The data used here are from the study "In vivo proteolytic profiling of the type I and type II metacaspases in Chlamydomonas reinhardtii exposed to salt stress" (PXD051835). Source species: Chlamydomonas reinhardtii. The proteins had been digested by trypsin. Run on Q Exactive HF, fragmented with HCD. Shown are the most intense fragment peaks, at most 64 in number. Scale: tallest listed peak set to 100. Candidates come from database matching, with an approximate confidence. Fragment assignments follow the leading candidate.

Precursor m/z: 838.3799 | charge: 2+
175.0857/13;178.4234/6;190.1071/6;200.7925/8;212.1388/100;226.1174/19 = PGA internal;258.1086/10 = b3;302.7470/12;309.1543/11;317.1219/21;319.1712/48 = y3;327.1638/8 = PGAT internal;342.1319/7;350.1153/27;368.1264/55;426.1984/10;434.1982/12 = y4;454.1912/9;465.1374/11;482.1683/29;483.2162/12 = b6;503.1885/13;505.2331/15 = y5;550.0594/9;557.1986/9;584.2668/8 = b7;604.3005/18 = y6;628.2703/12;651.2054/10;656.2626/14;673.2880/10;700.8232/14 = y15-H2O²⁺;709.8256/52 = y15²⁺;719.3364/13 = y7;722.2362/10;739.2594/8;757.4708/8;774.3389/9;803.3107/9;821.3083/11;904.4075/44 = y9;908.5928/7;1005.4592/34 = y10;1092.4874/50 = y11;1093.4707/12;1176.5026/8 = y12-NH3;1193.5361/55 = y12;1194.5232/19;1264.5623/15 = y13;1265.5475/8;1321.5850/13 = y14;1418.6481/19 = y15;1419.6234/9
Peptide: AADPGATSTGQDVADGSR
Est. probability: 99%
Modifications: none | Chemical formula: C65H106N22O30 | Calculated monoisotopic mass: 1674.7445 Da | Explained intensity: 48% | Species: Chlamydomonas reinhardtii | Residues whose order the peaks leave open: A1-D3, G10-Q11, G16-R18